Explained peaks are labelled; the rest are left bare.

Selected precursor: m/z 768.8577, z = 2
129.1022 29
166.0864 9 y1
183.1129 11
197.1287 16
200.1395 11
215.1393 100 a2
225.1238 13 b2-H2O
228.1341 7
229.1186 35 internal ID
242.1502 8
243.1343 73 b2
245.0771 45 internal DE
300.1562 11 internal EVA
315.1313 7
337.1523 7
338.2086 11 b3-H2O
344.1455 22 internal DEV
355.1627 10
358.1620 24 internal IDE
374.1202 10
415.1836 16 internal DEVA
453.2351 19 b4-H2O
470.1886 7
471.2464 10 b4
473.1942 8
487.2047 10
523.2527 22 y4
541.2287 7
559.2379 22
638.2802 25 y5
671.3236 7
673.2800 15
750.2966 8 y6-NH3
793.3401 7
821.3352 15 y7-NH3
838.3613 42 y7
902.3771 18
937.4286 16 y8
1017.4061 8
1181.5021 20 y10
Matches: {"ELIDEVAEDKDNF": 0.99}
Modified residues: none
Molecular formula: C66H101N15O27
Calculated monoisotopic mass: 1535.6991 Da
Precursor error: +1.1 ppm
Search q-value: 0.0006
From protein: Heat shock protein 90 (hsp-90, Q18688)
Termini: one end was not made by the enzyme

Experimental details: The biological source of the sample is Caenorhabditis elegans. Sample conditions: strain: syp-4::ha(ie29); gfp::cosa-1(meIs8); genotype: HA-tagged SYP-4, GFP-tagged COSA-1; material: meiotic nuclei from germline; time: young adult (48 hours after L1); medium: peptone-enriched nematode growth medium with E. coli OP50; treatment: bait: anti-HA antibody (SYP-4::HA); extract: anti-HA immunoprecipitation, in-gel digestion. The proteins underwent chymotrypsin digestion.